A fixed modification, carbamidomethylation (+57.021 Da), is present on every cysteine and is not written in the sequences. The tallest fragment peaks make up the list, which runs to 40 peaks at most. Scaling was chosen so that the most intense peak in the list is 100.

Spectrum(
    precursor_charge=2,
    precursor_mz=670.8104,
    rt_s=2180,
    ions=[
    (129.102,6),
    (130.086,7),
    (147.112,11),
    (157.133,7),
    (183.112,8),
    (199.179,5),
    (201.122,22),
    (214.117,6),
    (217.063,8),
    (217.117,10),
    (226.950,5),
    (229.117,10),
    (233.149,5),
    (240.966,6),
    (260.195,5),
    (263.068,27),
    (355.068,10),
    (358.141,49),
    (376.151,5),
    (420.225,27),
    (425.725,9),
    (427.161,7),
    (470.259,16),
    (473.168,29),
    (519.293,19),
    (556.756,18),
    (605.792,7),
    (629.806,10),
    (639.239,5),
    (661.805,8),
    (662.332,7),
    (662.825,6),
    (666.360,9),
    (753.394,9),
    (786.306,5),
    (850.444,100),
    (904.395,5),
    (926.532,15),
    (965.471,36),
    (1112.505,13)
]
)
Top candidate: EVM(+15.99)DPSFVCLK
ID confidence: 99%
Formula: C58H93N13O19S2
Theoretical neutral mass: 1339.6152 Da
Precursor error: -6.7 ppm
Backbone bonds with an ion: 9 of 10
Protein match: Prosaposin (PSAP, P07602)
Taxon: Homo sapiens
Ions assigned:
ion	m/z
y1-18	129.102
y1-17	130.086
y1	147.112
a2	201.122
b2	229.117
y2	260.195
internal M(+15.99)D	263.068
b3-18	358.141
b3	376.151
y3	420.225
y7^2	425.725
b4-18	473.168
y4	519.293
y9^2	556.756
p-18^2	661.805
y5	666.360
y6	753.394
y7	850.444
y8	965.471
y9	1112.505

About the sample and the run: Biological source: Homo sapiens. Experimental condition: material: urine. Fragmentation = HCD.